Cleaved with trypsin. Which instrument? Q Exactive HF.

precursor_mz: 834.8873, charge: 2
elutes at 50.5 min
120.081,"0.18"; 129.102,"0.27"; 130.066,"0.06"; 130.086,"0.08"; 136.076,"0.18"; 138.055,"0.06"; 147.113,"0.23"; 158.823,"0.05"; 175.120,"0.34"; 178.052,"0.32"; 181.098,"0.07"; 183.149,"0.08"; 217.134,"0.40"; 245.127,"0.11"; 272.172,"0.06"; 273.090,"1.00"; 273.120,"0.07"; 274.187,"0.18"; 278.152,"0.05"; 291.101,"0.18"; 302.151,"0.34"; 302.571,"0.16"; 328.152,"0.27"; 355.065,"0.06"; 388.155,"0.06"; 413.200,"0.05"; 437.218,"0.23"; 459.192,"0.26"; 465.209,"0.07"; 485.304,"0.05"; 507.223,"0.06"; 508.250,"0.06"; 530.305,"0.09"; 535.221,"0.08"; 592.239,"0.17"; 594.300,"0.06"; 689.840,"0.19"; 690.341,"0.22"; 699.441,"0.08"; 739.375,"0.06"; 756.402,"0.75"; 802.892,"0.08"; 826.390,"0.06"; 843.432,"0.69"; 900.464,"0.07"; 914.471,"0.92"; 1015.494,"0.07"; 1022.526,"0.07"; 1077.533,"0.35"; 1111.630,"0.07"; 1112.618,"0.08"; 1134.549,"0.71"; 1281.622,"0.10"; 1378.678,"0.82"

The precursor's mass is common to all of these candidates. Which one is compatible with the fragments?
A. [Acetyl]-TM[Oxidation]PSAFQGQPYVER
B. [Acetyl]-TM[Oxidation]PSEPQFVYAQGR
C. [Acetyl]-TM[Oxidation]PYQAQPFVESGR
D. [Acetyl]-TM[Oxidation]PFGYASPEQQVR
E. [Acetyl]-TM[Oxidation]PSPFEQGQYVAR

D ([Acetyl]-TM[Oxidation]PFGYASPEQQVR).

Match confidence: very strong
Annotated peaks: {"b2-H2O": 273.090, "y8": 914.471, "y12": 1378.678, "y6": 756.402, "y10": 1134.549, "y7": 843.432, "internal-PF-CO": 217.134, "y9": 1077.533, "internal-PFG": 302.151, "y1": 175.120, "y12++ isotope": 690.341, "y12++": 689.840, "Imm-Y": 136.076, "y2": 274.187, "b2": 291.101, "Imm-F": 120.081, "b5": 592.239, "internal-PF": 245.127, "y11": 1281.622, "y4": 530.305, "prec-CH4SO++": 802.892, "b4": 535.221, "b3": 388.155, "y6-NH3": 739.375}